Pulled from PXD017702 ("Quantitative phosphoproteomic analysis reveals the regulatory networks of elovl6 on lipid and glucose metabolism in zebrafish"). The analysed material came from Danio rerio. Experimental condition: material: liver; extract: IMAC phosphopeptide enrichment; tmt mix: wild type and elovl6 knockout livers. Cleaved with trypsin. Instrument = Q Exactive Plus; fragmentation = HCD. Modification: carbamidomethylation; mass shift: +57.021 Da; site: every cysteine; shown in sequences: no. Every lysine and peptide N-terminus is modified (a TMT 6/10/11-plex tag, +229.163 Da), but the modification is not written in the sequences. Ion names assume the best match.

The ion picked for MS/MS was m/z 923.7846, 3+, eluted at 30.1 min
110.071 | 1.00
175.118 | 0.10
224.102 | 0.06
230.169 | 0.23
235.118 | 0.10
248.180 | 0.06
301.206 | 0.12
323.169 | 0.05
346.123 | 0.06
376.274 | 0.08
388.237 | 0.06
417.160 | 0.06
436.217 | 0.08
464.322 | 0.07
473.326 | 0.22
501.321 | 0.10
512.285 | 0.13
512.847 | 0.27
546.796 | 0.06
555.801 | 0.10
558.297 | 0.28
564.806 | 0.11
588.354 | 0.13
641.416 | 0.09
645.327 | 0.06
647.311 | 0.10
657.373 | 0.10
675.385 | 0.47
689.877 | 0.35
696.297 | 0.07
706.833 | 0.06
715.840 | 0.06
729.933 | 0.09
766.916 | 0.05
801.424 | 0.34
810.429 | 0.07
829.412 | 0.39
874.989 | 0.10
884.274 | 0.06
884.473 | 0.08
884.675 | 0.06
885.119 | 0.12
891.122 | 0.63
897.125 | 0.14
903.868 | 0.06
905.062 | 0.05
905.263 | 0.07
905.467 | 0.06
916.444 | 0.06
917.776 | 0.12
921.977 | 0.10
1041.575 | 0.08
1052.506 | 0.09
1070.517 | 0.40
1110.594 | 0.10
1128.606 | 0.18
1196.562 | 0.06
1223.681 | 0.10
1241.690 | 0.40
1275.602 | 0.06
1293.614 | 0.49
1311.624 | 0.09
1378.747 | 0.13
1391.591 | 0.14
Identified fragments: 175.12 y(1); 558.30 y(6); 645.33 y(7); 323.17 y(7)²⁺; 829.41 y(9); 916.44 y(10); 1070.52 y(12); 1391.59 y(15); 696.30 y(15)²⁺; 301.21 b(1); 388.24 b(2); 501.32 b(3); 588.35 b(4); 675.39 b(5); 1041.58 b(9); 1128.61 b(10); 1241.69 b(11); 1378.75 b(12); 689.88 b(12)²⁺; 766.92 b(14)²⁺; 1052.51 y(12)-H2O; 1196.56 y(14)-H3PO4; 1293.61 y(15)-H3PO4; 647.31 y(15)-H3PO4²⁺; 715.84 y(16)-H3PO4²⁺; 657.37 b(5)-H2O; 1110.59 b(10)-H2O; 1223.68 b(11)-H2O; 801.42 b(15)-H3PO4²⁺; 921.98 b(18)-H3PO4²⁺; 473.33 a(3); 891.12 precursor-H3PO4³⁺; 917.78 precursor-H2O³⁺; 235.12 internal HP; 110.07 imm. H; 230.17 cleaved tag
Sequence: ASLSSPPTASLHPGS(+79.97)PGSPSSPGTGAR - 99%
Monoisotopic mass: 2768.3333 Da
Error: -0.5 ppm
Matched intensity: 76%
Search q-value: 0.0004
Protein match: Serine/threonine-protein phosphatase 4 regulatory subunit 3 (smek1, Q5SP90)
Residues: 742-768
Taxon: Danio rerio
Observed mass: 2768.332 Da